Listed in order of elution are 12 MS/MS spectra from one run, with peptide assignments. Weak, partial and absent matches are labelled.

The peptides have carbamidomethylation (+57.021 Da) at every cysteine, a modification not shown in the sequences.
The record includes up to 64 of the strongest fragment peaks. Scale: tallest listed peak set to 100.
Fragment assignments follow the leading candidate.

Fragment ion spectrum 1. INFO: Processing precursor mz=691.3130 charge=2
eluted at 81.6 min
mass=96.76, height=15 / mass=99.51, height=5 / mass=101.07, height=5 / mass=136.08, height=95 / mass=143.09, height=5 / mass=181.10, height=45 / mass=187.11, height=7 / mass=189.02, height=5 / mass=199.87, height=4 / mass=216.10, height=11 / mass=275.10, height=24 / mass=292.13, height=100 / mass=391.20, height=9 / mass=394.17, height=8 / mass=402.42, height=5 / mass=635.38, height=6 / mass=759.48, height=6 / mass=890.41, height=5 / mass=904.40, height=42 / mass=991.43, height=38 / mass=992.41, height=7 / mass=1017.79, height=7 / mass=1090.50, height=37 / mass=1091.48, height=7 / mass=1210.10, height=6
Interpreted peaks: 101.07 immonium Q, 136.08 immonium Y, 187.11 internal-VS, 275.10 b2-NH3, 292.13 b2, 391.20 b3, 394.17 y3, 904.40 y7, 991.43 y8, 1090.50 y9
Candidates, best first:
- YQVSPFEHSCK (strong)
Molecular formula: C61H88N16O19S | Theoretical neutral mass: 1380.6132 Da

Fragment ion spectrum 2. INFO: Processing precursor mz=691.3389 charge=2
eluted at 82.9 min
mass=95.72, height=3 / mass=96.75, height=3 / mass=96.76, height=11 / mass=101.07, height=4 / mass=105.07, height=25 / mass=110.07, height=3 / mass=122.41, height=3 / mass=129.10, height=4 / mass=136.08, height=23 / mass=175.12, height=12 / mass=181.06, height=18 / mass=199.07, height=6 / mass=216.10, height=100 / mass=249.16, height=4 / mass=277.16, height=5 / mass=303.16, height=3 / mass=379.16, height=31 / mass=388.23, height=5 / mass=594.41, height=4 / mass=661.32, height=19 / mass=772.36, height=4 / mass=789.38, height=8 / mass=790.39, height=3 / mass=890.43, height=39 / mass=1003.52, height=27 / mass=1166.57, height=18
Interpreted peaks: 101.07 immonium Q, 136.08 immonium Y, 175.12 y1, 199.07 b2-NH3, 216.10 b2, 249.16 internal-YL-CO, 277.16 internal-YL, 379.16 b3, 388.23 y3, 661.32 y6, 772.36 y7-NH3, 789.38 y7, 890.43 y8, 1003.52 y9, 1166.57 y10
Candidates, best first:
- SQYLTQGTDNVR (very strong)
Molecular formula: C57H92N18O22 | Theoretical neutral mass: 1380.6634 Da

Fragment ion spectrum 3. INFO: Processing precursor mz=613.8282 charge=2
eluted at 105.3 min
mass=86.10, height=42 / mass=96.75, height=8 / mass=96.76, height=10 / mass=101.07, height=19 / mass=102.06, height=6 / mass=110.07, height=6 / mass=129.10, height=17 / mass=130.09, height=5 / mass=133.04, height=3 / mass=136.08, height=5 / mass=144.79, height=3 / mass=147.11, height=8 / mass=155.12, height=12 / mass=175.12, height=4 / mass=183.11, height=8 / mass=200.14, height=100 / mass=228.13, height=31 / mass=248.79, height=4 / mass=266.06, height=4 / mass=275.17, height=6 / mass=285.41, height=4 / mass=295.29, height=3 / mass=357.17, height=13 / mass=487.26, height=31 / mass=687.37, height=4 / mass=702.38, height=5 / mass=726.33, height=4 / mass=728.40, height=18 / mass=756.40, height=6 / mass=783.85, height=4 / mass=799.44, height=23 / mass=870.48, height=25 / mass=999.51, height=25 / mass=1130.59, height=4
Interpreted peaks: 86.10 immonium L/I, 101.07 immonium Q, 102.06 immonium E, 175.12 y1, 200.14 a2, 228.13 b2, 357.17 b3, 487.26 y4, 728.40 y6, 799.44 y7, 870.48 y8, 999.51 y9
Candidates, best first:
- NIEAAIQPNTR (very strong)
Molecular formula: C51H87N17O18 | Theoretical neutral mass: 1225.6415 Da

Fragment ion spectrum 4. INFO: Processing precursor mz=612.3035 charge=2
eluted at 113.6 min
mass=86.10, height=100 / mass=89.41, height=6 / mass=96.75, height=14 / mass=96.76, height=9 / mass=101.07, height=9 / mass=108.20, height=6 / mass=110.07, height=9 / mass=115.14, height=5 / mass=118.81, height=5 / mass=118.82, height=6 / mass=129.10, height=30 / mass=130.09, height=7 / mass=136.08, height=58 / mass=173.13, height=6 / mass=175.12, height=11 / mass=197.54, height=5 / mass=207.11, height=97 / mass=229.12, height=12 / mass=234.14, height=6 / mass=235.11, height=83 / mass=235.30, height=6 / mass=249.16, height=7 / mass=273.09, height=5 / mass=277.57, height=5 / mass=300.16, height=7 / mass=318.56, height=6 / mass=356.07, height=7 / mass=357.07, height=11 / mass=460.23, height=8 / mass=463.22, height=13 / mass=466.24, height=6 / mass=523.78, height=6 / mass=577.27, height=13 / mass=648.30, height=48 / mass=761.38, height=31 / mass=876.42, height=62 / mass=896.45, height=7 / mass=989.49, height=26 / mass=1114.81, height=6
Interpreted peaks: 86.10 immonium L/I, 136.08 immonium Y, 175.12 y1, 207.11 a2, 229.12 internal-ID, 235.11 b2, 300.16 internal-DIA, 463.22 b4, 577.27 y5, 648.30 y6, 761.38 b7, 876.42 y8
Candidates, best first:
- AYIDIANSNSR (very strong)
Molecular formula: C51H82N16O19 | Theoretical neutral mass: 1222.5942 Da

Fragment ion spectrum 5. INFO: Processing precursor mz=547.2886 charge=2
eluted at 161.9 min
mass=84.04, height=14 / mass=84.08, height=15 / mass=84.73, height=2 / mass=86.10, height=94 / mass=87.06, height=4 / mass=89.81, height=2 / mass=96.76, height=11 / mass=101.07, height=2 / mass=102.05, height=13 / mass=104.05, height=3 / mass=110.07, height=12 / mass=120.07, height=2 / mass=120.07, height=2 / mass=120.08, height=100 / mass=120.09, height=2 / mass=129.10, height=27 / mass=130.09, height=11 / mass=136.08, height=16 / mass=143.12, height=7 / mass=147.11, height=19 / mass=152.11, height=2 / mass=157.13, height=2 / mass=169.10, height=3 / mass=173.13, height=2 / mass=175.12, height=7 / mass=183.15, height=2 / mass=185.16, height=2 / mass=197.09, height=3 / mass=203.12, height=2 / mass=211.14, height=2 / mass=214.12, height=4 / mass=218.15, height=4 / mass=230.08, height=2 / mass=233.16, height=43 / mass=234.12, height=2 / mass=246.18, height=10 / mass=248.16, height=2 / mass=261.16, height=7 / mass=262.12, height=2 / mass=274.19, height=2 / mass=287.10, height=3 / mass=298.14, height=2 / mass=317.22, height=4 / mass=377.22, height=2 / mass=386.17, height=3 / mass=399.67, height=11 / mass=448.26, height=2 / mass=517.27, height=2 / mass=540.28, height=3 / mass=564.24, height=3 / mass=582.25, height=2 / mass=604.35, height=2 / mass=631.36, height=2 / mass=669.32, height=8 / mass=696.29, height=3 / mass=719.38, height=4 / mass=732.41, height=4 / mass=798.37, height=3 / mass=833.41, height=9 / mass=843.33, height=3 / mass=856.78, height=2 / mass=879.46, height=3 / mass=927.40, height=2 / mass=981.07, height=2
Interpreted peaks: 84.08 immonium K-NH3, 86.10 immonium L/I, 87.06 immonium N, 104.05 immonium M, 120.08 immonium F, 129.10 y1-H2O, 130.09 y1-NH3, 147.11 y1, 218.15 y2, 230.08 internal-ND, 233.16 a2, 234.12 internal-FN-CO, 261.16 b2, 262.12 internal-FN, 287.10 internal-NDG, 317.22 y3, 386.17 internal-NDGV, 448.26 y4, 604.35 y6, 719.38 y7, 833.41 y8
Candidates, best first:
- LFNDGVMVAK (very strong)
Molecular formula: C49H80N12O14S | Theoretical neutral mass: 1092.5638 Da

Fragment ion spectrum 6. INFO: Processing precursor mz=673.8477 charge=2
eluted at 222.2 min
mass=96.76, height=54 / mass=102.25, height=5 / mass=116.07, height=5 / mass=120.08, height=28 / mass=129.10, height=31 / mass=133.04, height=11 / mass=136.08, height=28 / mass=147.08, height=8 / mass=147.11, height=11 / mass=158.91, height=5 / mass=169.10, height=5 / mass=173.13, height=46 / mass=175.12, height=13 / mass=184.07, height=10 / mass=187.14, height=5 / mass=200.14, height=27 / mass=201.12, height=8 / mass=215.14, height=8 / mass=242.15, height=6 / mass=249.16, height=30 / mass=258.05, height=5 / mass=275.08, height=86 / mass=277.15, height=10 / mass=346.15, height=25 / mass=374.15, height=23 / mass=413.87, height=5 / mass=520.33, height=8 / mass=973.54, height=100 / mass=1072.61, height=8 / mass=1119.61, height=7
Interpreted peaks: 120.08 immonium F, 133.04 a1, 175.12 y1, 242.15 internal-LQ, 258.05 b2-NH3, 275.08 b2, 346.15 a3, 374.15 b3, 520.33 y4, 973.54 y8, 1072.61 y9
Candidates, best first:
- CNVPLQDFVVR (strong)
Molecular formula: C59H95N17O17S | Theoretical neutral mass: 1345.6813 Da

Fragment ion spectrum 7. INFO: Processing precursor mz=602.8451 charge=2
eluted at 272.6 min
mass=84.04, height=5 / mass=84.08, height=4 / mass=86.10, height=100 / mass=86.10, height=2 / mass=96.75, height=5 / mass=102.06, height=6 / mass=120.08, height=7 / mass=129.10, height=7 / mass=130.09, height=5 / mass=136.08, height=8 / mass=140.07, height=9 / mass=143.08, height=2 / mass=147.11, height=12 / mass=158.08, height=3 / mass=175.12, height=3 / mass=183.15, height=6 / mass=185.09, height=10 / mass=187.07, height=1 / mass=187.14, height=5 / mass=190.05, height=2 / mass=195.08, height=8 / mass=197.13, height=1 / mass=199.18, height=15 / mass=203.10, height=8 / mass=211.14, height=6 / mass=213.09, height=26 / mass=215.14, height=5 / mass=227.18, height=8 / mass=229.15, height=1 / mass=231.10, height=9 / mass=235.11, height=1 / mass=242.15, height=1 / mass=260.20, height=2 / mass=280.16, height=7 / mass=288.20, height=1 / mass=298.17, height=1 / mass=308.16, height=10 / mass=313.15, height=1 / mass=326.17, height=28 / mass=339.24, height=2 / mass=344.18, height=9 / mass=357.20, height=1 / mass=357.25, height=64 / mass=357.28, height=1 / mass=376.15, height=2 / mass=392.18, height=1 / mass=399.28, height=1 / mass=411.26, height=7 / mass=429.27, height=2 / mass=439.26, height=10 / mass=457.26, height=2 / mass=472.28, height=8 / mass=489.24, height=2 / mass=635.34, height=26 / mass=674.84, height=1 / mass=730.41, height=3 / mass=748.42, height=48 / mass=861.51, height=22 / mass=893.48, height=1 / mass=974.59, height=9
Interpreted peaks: 84.04 immonium E-H2O, 84.08 immonium K-NH3, 86.10 immonium L/I, 102.06 a1, 129.10 y1-H2O, 130.09 y1-NH3, 136.08 immonium Y, 147.11 y1, 183.15 internal-PL-CO, 187.14 internal-TL-CO, 197.13 internal-TL-H2O, 199.18 internal-LL-CO, 203.10 a2, 211.14 internal-PL, 213.09 b2-H2O, 215.14 internal-TL, 227.18 internal-LL, 231.10 b2, 260.20 y2, 326.17 b3-H2O, 339.24 y3-H2O, 344.18 b3, 357.25 y3, 376.15 internal-YDP, 392.18 internal-LYD, 429.27 a4, 439.26 b4-H2O, 457.26 b4, 472.28 y4, 489.24 internal-LYDP, 635.34 y5, 730.41 y6-H2O, 748.42 y6, 861.51 y7, 974.59 y8
Candidates, best first:
- ETLLLYDPLK (very strong)
Molecular formula: C57H93N11O17 | Theoretical neutral mass: 1203.6751 Da

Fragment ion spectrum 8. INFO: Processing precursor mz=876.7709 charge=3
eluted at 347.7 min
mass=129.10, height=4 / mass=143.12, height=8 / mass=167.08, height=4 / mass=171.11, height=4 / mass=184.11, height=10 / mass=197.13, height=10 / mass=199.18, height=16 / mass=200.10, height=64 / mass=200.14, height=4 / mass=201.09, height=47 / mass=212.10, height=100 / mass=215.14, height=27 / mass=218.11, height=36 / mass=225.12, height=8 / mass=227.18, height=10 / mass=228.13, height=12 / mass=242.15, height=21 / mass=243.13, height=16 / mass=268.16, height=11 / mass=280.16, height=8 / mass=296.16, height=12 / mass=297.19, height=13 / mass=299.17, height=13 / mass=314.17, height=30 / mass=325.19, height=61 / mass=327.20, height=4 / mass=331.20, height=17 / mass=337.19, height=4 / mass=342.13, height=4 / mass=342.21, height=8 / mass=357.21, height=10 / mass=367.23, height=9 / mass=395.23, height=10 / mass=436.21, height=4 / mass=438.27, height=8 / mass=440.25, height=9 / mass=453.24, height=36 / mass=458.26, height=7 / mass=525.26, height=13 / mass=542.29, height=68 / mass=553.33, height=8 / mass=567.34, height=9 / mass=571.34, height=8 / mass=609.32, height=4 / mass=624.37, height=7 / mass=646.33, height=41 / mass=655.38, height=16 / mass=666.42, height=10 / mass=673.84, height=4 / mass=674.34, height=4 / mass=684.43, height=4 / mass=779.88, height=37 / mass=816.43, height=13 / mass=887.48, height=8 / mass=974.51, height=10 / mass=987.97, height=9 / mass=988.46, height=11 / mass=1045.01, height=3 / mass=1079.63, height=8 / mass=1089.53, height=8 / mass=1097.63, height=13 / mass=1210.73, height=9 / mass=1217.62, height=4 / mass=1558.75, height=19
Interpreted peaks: 215.14 a2, 225.12 b2-H2O, 242.15 internal-AGL, 243.13 b2, 268.16 internal-GLP, 296.16 b3-H2O, 299.17 internal-AVQ, 314.17 b3, 342.13 internal-PDE, 395.23 b4-H2O, 609.32 y11++, 646.33 y5, 673.84 y12++, 674.34 y12++ M+1, 779.88 y14++, 816.43 y7, 887.48 y8, 974.51 y9, 987.97 y18++, 1089.53 y10, 1217.62 y11, 1558.75 y14
Candidates, best first:
- ELAVQLGMLDPDEKDSAGLPLTCR (strong)
Molecular formula: C111H186N30O39S2 | Theoretical neutral mass: 2627.2935 Da

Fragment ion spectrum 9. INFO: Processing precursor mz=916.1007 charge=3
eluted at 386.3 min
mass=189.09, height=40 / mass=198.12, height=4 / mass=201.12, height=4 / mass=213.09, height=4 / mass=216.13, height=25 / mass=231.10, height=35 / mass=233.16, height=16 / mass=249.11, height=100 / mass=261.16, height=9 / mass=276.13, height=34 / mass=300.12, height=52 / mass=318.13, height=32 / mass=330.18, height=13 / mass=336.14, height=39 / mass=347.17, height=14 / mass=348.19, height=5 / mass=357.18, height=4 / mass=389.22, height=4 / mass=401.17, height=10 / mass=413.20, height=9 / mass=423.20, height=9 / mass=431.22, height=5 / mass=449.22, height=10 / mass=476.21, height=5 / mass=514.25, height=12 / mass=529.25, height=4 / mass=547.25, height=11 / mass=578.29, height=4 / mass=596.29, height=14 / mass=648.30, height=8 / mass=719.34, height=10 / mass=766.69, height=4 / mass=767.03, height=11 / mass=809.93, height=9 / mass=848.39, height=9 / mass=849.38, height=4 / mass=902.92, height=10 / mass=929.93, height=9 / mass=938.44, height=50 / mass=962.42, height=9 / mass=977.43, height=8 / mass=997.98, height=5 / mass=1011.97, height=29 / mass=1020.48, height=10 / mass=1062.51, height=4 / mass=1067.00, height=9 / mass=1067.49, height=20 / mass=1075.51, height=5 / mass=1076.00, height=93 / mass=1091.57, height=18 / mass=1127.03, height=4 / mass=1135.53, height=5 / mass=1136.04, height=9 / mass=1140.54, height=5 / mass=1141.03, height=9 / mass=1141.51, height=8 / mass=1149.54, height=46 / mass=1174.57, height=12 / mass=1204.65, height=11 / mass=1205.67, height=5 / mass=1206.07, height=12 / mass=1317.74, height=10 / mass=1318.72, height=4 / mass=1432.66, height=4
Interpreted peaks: 189.09 internal-ST, 198.12 b2-H2O, 201.12 internal-LS, 216.13 b2, 231.10 y2-H2O, 233.16 internal-FL-CO, 249.11 y2, 261.16 internal-FL, 276.13 internal-FQ, 318.13 y3-H2O, 336.14 y3, 347.17 b3, 357.18 internal-NEL, 389.22 internal-QFL, 423.20 internal-FQF, 449.22 y4, 476.21 b4, 529.25 b5-H2O, 547.25 b5, 578.29 y5-H2O, 596.29 y5, 648.30 b6, 719.34 b7, 902.92 b16++, 929.93 b17-NH3++, 938.44 b17++, 962.42 b9, 1011.97 b18++, 1067.00 b19-H2O++, 1067.49 b19-NH3++, 1075.51 b10, 1076.00 b19++, 1127.03 y20-H2O++, 1136.04 y20++, 1141.03 b20-NH3++, 1141.51 y10-NH3, 1149.54 b20++, 1174.57 b11, 1206.07 b21++, 1432.66 b13
Candidates, best first:
- SKMEATANELVEERDTAFQFLSTE (very strong)
Molecular formula: C117H184N30O44S | Theoretical neutral mass: 2745.2803 Da

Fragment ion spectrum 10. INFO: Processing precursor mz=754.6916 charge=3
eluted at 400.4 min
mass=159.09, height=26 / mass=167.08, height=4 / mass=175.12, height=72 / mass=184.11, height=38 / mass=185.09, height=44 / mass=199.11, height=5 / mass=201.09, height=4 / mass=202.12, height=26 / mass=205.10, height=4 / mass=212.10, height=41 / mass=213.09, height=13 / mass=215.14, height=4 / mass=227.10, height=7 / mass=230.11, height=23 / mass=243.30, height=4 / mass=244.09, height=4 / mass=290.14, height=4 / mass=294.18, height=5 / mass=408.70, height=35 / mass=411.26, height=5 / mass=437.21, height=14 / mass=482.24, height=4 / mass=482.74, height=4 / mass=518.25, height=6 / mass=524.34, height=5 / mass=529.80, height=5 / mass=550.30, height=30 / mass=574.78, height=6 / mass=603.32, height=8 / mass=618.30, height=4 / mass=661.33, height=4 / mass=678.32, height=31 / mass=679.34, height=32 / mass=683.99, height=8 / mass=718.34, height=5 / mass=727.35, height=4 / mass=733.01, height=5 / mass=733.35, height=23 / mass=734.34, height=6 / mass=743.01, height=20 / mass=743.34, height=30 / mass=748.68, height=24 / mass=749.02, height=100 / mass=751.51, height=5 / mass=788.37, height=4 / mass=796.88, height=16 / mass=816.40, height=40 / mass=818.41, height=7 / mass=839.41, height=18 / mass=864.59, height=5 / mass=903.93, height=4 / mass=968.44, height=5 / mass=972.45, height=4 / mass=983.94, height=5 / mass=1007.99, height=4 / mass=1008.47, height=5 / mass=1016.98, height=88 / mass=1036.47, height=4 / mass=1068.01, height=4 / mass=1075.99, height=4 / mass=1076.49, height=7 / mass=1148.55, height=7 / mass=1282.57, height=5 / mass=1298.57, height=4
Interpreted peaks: 175.12 y1, 199.11 internal-TP, 202.12 a2, 212.10 b2-H2O, 213.09 b2-NH3, 227.10 internal-PE, 230.11 b2, 244.09 internal-EN, 290.14 y2, 408.70 y6++, 437.21 y3, 482.24 y7++, 482.74 y7++ M+1, 550.30 y4, 574.78 y9++, 661.33 y5-H2O, 678.32 y16+++, 679.34 y5, 748.68 precursor-H2O+++, 749.02 precursor-NH3+++, 816.40 y6, 839.41 y13++, 903.93 y14++, 968.44 y15++, 1008.47 y16-NH3++, 1016.98 y16++, 1148.55 y9, 1282.57 b11-NH3
Candidates, best first:
- QTPEEMRLENAFHEIFDR (very strong)
Molecular formula: C98H148N28O32S | Theoretical neutral mass: 2261.0535 Da

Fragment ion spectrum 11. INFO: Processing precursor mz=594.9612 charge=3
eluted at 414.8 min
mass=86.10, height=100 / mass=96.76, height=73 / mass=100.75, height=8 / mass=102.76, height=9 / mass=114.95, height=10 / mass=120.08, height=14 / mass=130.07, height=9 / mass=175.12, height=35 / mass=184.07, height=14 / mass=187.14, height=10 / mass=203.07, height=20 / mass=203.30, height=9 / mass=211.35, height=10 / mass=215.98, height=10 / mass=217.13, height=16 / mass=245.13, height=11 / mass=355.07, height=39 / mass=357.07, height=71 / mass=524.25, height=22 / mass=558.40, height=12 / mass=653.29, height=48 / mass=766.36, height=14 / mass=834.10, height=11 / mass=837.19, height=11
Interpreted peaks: 86.10 immonium L/I, 120.08 immonium F, 175.12 y1, 203.07 b2, 217.13 internal-PF-CO, 245.13 internal-PF, 524.25 y4, 653.29 y5
Candidates, best first:
- SDAPFVWTLIESFDR (strong)
Molecular formula: C83H119N19O25 | Theoretical neutral mass: 1781.8625 Da

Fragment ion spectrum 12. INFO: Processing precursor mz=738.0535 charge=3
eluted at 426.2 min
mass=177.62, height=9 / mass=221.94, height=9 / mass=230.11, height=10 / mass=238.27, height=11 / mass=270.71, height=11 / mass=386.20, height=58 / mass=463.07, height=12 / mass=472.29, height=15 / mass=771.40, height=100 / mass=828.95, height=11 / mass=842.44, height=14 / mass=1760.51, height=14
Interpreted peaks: 386.20 y7++, 472.29 y4, 771.40 y7, 842.44 y8
Candidates, best first:
- SDPDLLQLILDFAPSDSPLR (weak)

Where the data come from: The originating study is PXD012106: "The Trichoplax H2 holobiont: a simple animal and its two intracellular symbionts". The sample under study is from Trichoplax sp. H2. Cleavage enzyme: trypsin. Acquisition details: instrument Q Exactive, fragmentation HCD.